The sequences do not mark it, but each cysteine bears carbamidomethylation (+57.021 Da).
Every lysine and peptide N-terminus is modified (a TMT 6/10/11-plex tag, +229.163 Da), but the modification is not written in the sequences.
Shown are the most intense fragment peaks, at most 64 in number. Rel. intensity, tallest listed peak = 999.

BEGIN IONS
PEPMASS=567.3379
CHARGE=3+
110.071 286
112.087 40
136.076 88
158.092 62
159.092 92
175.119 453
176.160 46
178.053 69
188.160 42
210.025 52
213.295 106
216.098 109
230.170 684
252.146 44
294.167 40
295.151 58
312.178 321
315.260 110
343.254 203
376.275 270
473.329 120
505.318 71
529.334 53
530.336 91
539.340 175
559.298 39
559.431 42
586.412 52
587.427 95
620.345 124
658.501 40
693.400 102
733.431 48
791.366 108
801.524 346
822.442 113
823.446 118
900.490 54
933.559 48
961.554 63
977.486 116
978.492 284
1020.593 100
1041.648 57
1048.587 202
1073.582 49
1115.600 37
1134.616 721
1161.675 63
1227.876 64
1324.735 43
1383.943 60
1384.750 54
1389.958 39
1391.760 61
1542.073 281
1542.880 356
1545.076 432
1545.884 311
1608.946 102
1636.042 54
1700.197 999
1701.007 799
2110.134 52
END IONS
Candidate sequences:
1. KVDCSIYK - fairly high, 90%
Mods: only the fixed ones; Monoisotopic mass: 1698.9947 Da; Precursor mass error: -1.7 ppm; Protein match: Serine protease inhibitor Kazal-type 7 (SPINK7, P58062); Protein positions: 29-36; Protein's organism: Homo sapiens; Neutral mass: 1698.992 Da; Order not fixed by the main ion series: V2-D3
Labelled peaks: 136.076 (Y immonium) | 230.170 (tag ion) | 376.275 (y1) | 539.340 (y2) | 559.431 (a1) | 587.427 (b1) | 658.501 (a2) | 801.524 (b3) | 933.559 (a4) | 961.554 (b4) | 1020.593 (a5) | 1048.587 (b5) | 1161.675 (b6) | 1324.735 (b7)

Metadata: Origin (species): Homo sapiens. Recorded for this sample: material: esophageal biopsy; multiplexed: Barrett's esophagus, paired adjacent normal and non-Barrett's control biopsies. Proteolysis was carried out with trypsin. Recorded on Q Exactive HF-X. Multiply charged fragments may be listed at their singly charged m/z, since the data were charge-deconvoluted.